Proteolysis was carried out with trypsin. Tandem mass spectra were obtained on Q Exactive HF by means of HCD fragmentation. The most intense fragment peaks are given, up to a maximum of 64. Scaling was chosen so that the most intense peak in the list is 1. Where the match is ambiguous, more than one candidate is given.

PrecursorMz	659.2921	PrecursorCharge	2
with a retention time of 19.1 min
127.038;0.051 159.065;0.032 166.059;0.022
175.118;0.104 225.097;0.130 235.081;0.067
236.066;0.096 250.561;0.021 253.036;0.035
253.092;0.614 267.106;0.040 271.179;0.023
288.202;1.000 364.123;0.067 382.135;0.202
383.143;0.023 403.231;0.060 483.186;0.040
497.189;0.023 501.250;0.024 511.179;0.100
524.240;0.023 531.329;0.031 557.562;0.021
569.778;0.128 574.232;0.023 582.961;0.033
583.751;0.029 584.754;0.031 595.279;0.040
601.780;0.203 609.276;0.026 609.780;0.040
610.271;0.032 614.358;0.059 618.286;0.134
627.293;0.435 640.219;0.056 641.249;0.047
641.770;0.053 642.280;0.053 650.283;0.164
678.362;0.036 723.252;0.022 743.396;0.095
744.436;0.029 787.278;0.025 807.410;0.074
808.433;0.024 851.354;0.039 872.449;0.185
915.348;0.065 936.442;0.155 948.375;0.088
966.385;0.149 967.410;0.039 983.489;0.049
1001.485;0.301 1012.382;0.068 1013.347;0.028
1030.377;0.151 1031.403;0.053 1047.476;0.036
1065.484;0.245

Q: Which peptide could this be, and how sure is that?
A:
  N[+0.9840]HEEEM[+15.9949]KDLR (prob. 99%)

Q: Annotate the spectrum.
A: [(175.118, "y1 +R"), (288.202, "y2 +L"), (403.231, "y3 +D"), (531.329, "y4 +K"), (678.362, "y5 +M[+15.9949]"), (807.410, "y6 +E"), (936.442, "y7 +E"), (1065.484, "y8 +E"), (601.780, "y9++ +H"), (253.092, "b2 +N[+0.9840]H"), (382.135, "b3 +E"), (511.179, "b4 +E"), (640.219, "b5 +E"), (915.348, "b7 +M[+15.9949]K"), (1030.377, "b8 +D"), (271.179, "y2-NH3"), (614.358, "y5-CH4SO"), (872.449, "y7-CH4SO"), (1001.485, "y8-CH4SO"), (1047.476, "y8-H2O"), (524.240, "y8-H2O++"), (569.778, "y9-CH4SO++"), (235.081, "b2-H2O"), (236.066, "b2-NH3"), (364.123, "b3-H2O"), (723.252, "b6-CH4SO"), (851.354, "b7-CH4SO"), (1013.347, "b8-NH3"), (225.097, "a2"), (483.186, "a4"), (627.293, "parent-CH4SO++"), (650.283, "parent-H2O++"), (267.106, "internal HE")]

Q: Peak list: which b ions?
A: b2, b3, b4, b5, b7 and b8.

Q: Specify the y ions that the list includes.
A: y1, y2, y3, y4, y5, y6, y7, y8 and y9.